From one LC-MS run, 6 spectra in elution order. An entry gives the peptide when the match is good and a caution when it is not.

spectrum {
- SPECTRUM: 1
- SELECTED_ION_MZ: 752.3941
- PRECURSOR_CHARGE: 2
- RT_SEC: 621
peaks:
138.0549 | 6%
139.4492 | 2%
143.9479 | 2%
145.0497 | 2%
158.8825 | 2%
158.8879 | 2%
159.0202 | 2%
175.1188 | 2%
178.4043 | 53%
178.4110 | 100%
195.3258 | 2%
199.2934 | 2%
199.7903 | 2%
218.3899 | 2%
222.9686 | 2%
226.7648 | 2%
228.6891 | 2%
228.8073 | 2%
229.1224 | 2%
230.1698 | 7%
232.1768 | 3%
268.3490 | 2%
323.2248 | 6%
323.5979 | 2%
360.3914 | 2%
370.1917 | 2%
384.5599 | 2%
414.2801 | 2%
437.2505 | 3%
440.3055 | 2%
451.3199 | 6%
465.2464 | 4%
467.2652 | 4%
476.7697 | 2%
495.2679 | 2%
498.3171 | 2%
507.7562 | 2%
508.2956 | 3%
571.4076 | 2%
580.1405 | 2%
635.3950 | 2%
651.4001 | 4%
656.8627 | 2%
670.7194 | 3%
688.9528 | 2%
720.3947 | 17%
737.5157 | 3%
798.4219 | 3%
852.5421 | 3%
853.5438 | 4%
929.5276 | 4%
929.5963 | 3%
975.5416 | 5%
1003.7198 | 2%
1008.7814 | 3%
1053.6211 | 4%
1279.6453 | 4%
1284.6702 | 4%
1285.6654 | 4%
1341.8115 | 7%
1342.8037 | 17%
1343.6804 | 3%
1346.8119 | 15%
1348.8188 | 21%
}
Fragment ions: none made
Top candidate: not identified

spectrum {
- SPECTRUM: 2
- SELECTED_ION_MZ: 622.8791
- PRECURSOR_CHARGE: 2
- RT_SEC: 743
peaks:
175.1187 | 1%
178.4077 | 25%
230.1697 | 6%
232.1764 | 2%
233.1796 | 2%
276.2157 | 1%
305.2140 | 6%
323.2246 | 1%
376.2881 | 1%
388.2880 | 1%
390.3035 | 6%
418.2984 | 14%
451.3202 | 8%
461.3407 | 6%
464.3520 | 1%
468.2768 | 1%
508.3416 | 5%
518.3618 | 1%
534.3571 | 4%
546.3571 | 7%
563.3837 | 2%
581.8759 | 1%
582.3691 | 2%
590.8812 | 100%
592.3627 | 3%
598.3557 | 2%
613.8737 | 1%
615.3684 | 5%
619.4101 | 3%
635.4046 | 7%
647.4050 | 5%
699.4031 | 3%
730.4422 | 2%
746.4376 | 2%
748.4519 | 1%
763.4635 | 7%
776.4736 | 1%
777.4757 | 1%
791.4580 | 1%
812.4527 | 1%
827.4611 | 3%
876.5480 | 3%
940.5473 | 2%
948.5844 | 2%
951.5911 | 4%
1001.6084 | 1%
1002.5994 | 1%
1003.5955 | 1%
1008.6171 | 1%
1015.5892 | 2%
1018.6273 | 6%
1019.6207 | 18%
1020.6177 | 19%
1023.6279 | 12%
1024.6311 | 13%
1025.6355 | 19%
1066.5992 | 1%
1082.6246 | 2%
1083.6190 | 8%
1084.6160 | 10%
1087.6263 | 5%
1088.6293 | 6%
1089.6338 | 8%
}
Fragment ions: none made
Top candidate: unknown

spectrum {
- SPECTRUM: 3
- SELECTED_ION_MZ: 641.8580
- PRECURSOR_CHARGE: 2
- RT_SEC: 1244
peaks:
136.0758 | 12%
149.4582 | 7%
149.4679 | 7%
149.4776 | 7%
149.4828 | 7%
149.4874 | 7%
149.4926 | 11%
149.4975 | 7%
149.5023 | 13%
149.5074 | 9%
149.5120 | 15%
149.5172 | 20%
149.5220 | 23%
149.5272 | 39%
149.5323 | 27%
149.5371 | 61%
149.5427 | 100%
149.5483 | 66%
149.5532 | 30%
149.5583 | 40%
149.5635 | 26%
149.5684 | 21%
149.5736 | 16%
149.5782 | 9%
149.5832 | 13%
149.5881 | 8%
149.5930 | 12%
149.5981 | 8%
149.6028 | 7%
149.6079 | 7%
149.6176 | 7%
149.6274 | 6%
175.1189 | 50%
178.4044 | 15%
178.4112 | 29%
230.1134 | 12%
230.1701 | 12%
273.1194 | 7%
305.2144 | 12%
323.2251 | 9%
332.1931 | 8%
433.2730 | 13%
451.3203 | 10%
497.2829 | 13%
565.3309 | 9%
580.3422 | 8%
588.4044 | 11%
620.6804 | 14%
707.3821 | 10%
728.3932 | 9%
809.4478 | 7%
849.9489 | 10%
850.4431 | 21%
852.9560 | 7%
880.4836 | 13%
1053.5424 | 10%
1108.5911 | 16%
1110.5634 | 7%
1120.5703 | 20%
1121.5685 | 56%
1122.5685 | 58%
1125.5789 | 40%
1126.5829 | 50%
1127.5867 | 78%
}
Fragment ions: none made
Top candidate: no reliable match

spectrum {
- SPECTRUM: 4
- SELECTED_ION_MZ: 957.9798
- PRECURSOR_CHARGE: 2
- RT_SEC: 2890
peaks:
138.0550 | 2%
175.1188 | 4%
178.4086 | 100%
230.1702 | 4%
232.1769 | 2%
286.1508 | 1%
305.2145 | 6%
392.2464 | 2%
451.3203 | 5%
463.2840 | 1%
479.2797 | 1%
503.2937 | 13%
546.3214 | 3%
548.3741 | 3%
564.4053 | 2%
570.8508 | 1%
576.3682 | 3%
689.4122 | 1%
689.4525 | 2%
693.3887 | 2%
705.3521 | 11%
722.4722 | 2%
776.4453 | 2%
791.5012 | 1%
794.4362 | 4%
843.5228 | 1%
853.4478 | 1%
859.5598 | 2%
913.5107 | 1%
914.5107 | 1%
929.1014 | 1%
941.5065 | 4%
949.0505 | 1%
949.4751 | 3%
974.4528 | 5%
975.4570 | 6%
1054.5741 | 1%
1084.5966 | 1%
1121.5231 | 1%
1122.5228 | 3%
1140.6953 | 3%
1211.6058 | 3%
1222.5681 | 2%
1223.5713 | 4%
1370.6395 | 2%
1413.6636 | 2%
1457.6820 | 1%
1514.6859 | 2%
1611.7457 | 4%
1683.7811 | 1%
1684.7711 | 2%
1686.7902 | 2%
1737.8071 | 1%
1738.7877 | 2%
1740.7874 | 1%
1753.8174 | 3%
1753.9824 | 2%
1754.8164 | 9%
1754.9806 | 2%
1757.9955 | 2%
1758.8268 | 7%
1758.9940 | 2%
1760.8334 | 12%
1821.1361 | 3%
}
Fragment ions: none made
Top candidate: none found

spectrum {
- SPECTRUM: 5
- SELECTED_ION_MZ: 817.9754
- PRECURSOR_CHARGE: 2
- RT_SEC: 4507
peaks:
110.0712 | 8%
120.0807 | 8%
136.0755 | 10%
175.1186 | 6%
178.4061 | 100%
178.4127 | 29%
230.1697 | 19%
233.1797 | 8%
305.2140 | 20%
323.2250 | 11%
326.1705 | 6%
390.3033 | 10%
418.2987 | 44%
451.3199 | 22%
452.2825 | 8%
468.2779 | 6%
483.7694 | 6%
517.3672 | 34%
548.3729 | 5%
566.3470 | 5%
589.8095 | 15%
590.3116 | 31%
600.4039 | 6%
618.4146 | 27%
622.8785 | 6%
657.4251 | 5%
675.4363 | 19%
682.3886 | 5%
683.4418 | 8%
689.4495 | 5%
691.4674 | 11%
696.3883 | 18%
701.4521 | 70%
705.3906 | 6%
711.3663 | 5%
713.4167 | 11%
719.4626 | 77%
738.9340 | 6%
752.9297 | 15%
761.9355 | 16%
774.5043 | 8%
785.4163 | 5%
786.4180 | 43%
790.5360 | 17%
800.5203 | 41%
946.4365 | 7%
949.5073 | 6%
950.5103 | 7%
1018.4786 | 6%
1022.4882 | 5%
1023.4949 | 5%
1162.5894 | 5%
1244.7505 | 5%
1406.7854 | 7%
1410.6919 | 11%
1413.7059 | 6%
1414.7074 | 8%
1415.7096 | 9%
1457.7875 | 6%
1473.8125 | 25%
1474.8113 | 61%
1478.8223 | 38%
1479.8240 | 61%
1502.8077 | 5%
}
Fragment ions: none made
Top candidate: none found

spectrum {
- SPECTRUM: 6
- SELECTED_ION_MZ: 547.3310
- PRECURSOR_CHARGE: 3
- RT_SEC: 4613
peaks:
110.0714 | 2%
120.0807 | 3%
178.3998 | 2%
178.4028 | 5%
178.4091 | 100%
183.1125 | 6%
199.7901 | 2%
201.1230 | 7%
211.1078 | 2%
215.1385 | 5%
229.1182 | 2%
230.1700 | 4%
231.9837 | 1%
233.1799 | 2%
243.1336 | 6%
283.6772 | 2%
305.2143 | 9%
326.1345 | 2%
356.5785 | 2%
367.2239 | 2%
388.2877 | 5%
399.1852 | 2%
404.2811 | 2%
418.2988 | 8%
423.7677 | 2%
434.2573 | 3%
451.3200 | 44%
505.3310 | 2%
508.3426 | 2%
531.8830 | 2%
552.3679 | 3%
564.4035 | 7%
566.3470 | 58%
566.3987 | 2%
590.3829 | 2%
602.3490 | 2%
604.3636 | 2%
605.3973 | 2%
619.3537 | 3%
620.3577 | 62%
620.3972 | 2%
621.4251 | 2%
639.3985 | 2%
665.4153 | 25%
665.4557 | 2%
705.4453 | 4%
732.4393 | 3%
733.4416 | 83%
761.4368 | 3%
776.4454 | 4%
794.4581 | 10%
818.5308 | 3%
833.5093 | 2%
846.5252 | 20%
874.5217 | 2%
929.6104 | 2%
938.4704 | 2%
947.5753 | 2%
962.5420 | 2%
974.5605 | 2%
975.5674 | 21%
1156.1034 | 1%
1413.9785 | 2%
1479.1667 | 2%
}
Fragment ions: y1 451.3200, y2 566.3470, y2(2+) 283.6772, y3 665.4153, y4 794.4581, b1 418.2988, b2 505.3310, b3 620.3577, b4 733.4416, b5 846.5252, b6 975.5674, y4-18 776.4454, b3-18 602.3490, a4 705.4453, a5 818.5308, a6 947.5753, internal DL-28 201.1230, internal LE-28 215.1385, internal DL 229.1182, internal LE 243.1336, cleaved tag 305.2143
Top candidate: (tmtpro)-LSDLLEVDK(tmtpro) [very high]
Chemical formula: C61[13C]14H128N12[15N]4O23
Matched intensity: 65%
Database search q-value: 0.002
Protein: Trafficking protein particle complex subunit 10 (TRAPPC10, P48553)
Protein's organism: Homo sapiens

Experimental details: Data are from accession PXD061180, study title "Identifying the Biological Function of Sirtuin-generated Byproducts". This sample is of Homo sapiens origin. Sample conditions: strain: HCT116; material: cell lysate; extract: soluble fraction after 48-58 °C heat gradient; multiplexed treatments: water control, O-acetyl-ADP-ribose, ADP-ribose, nicotinamide, NAD, AMP (1 mM each). For digestion, trypsin was used. Mass spectrometer: Orbitrap Fusion Lumos. Fragmentation method: HCD.